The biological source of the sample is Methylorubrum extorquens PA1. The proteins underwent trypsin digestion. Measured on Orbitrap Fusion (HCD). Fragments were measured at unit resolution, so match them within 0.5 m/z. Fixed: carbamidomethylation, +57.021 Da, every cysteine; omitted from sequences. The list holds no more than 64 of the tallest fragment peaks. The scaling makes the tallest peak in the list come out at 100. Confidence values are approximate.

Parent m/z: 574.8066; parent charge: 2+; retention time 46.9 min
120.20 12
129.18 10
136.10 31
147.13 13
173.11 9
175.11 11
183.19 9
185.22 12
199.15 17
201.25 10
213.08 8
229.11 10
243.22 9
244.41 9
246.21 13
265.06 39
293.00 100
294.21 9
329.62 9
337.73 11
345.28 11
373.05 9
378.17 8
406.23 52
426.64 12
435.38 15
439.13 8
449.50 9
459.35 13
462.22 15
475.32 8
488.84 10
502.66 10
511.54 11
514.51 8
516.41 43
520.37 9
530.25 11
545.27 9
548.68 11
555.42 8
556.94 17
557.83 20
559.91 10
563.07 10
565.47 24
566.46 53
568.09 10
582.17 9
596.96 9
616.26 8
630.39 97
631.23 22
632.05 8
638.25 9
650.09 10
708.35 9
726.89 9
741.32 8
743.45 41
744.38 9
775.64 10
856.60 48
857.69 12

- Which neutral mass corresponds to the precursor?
  (m/z − 1.00728) × 2 = 1147.599 Da.

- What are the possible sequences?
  {"YELLNGAVNR": 0.99}

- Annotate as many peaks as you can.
  293.00 b2
630.39 y6
406.23 b3
856.60 y8
516.41 y5
743.45 y7
265.06 a2
631.23 y6 M+1
459.35 y4
857.69 y8 M+1
175.11 y1
378.17 a3

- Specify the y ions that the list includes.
  y1, y4, y5, y6, y7 and y8.

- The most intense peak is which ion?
  For m/z 293.00, the assignment is b2: the first 2 residues (YE), charge 1+.

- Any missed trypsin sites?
  Count: 0.

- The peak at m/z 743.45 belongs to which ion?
  You are looking at y7 at m/z 743.45, which corresponds to the last 7 residues (LNGAVNR), charge 1+.